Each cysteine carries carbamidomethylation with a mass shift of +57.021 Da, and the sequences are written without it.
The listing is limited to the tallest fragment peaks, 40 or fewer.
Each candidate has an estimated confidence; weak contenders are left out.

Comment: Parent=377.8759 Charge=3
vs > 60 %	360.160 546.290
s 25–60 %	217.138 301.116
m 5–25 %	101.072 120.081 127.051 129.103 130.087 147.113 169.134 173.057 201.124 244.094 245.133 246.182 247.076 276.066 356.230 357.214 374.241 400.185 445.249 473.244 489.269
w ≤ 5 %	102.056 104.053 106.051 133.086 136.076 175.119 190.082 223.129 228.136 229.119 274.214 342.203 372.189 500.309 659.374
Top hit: IMDLLGDQVK
Probability correct: 99%
Modifications: none; Formula: C49H86N12O16S; Calculated mass: 1130.6005 Da; Precursor error: +4.7 ppm; Backbone bonds with an ion: 8 of 9; From protein: Amine oxidase [flavin-containing] A (MAOA, P21397); Organism: Homo sapiens; Precursor neutral mass: 1130.606 Da; Residues the ladder does not order: I1-M2
Fragment matches:
101.072	imm. Q
104.053	imm. M
129.103	y1-H2O
130.087	y1-NH3
147.113	y1
173.057	internal GD
201.124	internal DL-CO
217.138	a2
228.136	internal QV
229.119	internal DL
244.094	internal DQ
245.133	b2
246.182	y2
247.076	internal MD
301.116	internal GDQ
342.203	internal DLL
356.230	y3-H2O
357.214	y3-NH3
360.160	b3
374.241	y3
400.185	internal GDQV
445.249	a4
473.244	b4
489.269	y4
546.290	y5
659.374	y6

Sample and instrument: The origin of the sample is Homo sapiens. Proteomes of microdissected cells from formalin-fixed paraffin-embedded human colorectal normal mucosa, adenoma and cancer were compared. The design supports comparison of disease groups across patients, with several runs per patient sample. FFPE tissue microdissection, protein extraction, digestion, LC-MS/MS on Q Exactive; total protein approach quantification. Conditions of this sample: material: colorectal tissue, microdissected cells (FFPE); clinical group: adenoma. The proteins underwent trypsin digestion. Fragmented by HCD.